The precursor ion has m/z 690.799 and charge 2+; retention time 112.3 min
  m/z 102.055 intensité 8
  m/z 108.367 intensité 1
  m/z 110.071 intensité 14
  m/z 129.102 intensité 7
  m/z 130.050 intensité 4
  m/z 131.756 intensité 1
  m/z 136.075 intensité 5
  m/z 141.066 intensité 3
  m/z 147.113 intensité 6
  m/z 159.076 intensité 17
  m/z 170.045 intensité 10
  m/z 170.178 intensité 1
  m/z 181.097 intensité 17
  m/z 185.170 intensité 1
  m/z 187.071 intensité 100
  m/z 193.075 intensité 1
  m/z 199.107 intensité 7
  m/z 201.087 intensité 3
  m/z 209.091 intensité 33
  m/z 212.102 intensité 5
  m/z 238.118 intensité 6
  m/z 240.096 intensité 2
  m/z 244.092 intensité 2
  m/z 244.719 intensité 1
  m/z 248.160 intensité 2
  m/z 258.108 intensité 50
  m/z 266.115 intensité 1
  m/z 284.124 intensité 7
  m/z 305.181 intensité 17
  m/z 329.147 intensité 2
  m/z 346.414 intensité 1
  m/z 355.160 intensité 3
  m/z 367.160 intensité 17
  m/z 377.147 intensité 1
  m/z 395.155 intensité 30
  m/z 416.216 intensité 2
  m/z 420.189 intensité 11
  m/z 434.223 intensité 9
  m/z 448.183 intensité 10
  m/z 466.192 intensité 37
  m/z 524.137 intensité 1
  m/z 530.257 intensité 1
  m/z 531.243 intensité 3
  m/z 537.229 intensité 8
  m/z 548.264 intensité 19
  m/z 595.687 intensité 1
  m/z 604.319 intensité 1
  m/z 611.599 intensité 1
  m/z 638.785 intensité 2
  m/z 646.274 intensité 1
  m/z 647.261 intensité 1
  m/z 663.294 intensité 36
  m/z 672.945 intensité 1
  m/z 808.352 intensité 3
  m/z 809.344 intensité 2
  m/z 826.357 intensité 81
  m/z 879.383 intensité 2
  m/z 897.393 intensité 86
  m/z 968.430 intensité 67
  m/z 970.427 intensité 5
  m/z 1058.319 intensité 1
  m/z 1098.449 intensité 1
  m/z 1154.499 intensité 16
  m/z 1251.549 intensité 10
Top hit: EPGEAAYDNEGTK (99%)
Mods: none | Matched intensity: 85% | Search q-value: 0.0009 | Order not fixed by the main ion series: none
Assignments:
102.06,a1
129.10,y1-H2O
136.08,immonium Y
141.07,int. GT-H2O
147.11,y1
159.08,int. GT
187.07,int. GE
199.11,a2
201.09,int. EA
209.09,b2-H2O
240.10,int. GEA-H2O
244.09,int. NE
248.16,y2
258.11,int. GEA
266.12,b3-H2O
284.12,b3
305.18,y3
329.15,int. GEAA
355.16,int. PGEA
395.16,b4-H2O
416.22,y4-H2O
434.22,y4
466.19,b5-H2O
530.26,y5-H2O
531.24,y5-NH3
537.23,b6-H2O
548.26,y5
663.29,y6
808.35,y7-H2O
826.36,y7
879.38,y8-H2O
897.39,y8
968.43,y9
1154.50,y11
1251.55,y12

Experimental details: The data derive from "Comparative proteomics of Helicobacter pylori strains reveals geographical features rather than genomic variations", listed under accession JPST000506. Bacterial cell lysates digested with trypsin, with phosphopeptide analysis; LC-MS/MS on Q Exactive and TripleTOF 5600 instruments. Sample conditions: organism: Helicobacter pylori. The protease here was trypsin.